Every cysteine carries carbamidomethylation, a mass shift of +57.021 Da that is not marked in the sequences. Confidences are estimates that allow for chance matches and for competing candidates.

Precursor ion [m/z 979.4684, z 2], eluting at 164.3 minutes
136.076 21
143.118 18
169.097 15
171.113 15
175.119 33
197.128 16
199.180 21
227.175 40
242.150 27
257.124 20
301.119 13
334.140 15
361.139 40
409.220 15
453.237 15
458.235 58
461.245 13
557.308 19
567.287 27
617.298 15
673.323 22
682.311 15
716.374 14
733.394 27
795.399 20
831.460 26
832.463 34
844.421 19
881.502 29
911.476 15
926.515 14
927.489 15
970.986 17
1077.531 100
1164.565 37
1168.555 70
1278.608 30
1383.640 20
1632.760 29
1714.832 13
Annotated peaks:
175.119: y1+
458.235: y4+
557.308: y5+
911.476: y8+
1168.555: y10+
1383.640: y12+
334.140: b3+
1278.608: y11-H2O+
Top candidate: ADFLQSQPCPAWVPEGR
ID confidence: 90%
Chemical formula: C87H128N24O26S | Monoisotopic mass: 1956.9152 Da | Explained intensity: 25% | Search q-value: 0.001

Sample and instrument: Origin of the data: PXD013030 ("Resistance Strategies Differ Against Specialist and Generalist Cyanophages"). Conditions of this sample: organism: Synechococcus; treatment: cyanophage infection. Protease: trypsin. How were the spectra acquired? On Q Exactive, using HCD.